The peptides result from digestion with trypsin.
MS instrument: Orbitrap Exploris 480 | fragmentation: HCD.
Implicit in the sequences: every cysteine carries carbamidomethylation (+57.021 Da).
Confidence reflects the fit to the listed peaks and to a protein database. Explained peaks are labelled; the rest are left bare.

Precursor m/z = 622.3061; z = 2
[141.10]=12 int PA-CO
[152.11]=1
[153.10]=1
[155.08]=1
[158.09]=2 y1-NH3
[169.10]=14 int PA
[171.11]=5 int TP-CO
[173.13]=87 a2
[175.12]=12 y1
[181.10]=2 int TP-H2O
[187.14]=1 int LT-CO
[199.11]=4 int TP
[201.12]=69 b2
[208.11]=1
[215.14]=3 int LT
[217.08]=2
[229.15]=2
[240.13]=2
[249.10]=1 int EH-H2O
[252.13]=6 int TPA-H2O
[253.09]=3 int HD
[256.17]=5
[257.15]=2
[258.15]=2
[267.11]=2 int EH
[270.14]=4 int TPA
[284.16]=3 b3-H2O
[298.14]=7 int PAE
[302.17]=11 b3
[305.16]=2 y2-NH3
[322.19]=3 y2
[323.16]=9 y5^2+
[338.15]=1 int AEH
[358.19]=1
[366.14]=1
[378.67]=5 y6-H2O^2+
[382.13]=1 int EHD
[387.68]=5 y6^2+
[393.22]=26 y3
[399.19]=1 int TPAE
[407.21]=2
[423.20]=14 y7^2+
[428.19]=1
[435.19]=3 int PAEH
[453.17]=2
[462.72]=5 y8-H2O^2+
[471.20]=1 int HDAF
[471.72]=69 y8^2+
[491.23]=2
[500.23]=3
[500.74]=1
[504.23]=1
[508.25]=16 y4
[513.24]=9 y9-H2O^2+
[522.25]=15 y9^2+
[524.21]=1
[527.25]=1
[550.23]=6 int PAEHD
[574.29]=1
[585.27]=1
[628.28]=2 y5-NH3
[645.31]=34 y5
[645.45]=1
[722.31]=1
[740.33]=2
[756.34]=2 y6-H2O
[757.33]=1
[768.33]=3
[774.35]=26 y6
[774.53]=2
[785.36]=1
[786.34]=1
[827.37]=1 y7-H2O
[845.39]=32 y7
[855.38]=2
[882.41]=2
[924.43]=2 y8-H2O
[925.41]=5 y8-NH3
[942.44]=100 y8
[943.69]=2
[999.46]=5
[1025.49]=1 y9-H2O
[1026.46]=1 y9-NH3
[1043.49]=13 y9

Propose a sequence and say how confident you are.
SLTPAEHDAFR, 99%

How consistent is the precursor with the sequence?
The error is -1.3 ppm relative to the theoretical m/z of 622.3069.

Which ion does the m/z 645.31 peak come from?
m/z 645.31 corresponds to y5, i.e. the last 5 residues (HDAFR), charge 1+.